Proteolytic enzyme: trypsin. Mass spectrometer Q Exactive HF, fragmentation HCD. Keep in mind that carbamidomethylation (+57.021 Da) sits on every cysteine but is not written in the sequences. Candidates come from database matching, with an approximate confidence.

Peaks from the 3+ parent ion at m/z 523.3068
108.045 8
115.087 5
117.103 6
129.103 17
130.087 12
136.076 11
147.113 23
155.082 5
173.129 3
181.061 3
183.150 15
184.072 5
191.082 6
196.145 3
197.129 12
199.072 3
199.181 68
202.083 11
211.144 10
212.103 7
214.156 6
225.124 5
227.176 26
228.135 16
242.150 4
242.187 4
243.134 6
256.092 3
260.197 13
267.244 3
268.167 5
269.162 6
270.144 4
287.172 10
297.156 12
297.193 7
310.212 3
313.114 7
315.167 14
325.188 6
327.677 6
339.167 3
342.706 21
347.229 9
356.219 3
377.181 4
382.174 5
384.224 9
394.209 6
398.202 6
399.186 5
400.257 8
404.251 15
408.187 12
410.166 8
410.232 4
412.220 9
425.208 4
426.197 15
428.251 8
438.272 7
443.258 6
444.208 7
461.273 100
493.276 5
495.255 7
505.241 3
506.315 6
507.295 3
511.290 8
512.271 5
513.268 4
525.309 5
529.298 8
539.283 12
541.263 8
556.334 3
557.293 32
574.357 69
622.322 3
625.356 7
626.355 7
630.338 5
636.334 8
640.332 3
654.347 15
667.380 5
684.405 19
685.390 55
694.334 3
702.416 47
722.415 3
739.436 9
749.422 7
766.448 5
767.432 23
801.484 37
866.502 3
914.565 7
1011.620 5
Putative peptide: LLESGGPLVQLGGSLK 99%
Mods: none
Calculated mass: 1566.8981 Da
Intensity explained: 71%
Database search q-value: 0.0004
Annotated peaks: 129.10 y1-H2O, 130.09 y1-NH3, 147.11 y1, 155.08 internal GP, 183.15 internal PL-CO, 184.07 internal SGG-H2O, 199.18 a2, 202.08 internal SGG, 211.14 internal PL, 212.10 internal GGP, 214.16 internal QL-CO, 225.12 internal LE-H2O, 227.18 b2, 228.14 internal VQ, 242.15 internal QL, 242.19 y2-H2O, 243.13 internal LE, 260.20 y2, 268.17 internal GPL, 310.21 internal PLV, 315.17 internal LGGS, 325.19 internal GGPL, 342.71 y7-H2O^2, 347.23 y3, 356.22 b3, 404.25 y4, 438.27 internal PLVQ, 461.27 y5, 506.32 y10^2, 529.30 a6, 539.28 b6-H2O, 557.29 b6, 574.36 y6, 626.36 a7, 636.33 b7-H2O, 654.35 b7, 684.41 y7-H2O, 685.39 y7-NH3, 702.42 y7, 739.44 a8, 749.42 b8-H2O, 767.43 b8, 801.48 y8, 866.50 b9, 914.57 y9, 1011.62 y10